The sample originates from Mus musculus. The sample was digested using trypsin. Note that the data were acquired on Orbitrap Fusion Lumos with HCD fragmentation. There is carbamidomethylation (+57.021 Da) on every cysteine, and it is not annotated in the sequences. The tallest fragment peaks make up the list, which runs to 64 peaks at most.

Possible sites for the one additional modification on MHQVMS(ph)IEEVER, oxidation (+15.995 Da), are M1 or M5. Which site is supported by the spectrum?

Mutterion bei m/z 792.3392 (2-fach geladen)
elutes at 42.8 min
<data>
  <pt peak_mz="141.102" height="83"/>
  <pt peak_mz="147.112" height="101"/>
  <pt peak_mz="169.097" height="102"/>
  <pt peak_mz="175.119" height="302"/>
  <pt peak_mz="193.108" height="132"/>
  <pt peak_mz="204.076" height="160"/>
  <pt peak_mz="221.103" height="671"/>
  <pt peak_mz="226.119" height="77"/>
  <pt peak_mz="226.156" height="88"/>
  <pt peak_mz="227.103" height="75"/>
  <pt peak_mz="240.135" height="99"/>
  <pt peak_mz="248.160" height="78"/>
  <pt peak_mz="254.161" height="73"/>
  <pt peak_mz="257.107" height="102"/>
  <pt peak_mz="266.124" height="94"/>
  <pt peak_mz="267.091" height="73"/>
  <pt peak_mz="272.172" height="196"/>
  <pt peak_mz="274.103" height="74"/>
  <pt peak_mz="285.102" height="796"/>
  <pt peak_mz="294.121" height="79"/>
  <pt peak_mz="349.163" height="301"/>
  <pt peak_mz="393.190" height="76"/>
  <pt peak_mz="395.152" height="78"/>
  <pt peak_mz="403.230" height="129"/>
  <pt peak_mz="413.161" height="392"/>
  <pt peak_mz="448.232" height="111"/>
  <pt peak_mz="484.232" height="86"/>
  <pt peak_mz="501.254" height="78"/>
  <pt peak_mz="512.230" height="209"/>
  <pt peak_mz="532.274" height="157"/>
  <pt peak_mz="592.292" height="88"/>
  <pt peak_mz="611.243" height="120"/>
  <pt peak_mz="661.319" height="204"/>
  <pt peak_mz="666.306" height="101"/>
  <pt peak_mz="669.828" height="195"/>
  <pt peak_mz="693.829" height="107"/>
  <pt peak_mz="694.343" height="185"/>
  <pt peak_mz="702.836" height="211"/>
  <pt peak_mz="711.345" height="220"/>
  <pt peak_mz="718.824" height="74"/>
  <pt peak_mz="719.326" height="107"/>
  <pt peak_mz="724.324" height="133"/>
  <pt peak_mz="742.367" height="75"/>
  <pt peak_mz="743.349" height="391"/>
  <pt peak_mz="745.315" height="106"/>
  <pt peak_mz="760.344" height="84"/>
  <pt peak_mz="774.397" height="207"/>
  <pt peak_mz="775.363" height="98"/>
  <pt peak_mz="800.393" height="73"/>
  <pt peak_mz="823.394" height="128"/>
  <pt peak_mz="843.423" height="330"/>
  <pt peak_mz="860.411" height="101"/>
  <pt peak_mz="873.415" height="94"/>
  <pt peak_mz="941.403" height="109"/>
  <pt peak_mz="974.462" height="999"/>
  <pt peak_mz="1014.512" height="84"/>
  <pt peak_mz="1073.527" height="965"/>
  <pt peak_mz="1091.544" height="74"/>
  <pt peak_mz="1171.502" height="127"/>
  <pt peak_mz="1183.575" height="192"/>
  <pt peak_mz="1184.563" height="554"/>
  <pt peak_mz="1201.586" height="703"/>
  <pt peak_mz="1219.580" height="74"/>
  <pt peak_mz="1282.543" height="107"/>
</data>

Modified at M1: M(ox)HQVMS(ph)IEEVER. Ion(s) b2 at 285.102, b3 at 413.161 and b4 at 512.230: match for M1, no match for M5.

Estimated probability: 99%
Identified fragments: 175.119 (y1), 221.103 (b2-CH4SO), 257.107 (a2), 266.124 (internal HQ), 267.091 (b2-H2O), 285.102 (b2), 349.163 (b3-CH4SO), 395.152 (b3-H2O), 403.230 (y3), 413.161 (b3), 448.232 (b4-CH4SO), 484.232 (a4), 512.230 (b4), 532.274 (y4), 661.319 (y5), 669.828 (y11-H3PO4++), 718.824 (y11++), 719.326 (y11++ iso1), 743.349 (precursor-H3PO4++), 774.397 (y6), 843.423 (y7-H3PO4), 941.403 (y7), 974.462 (y8-H3PO4), 1073.527 (y9-H3PO4), 1171.502 (y9), 1201.586 (y10-H3PO4), 1282.543 (y10-NH3)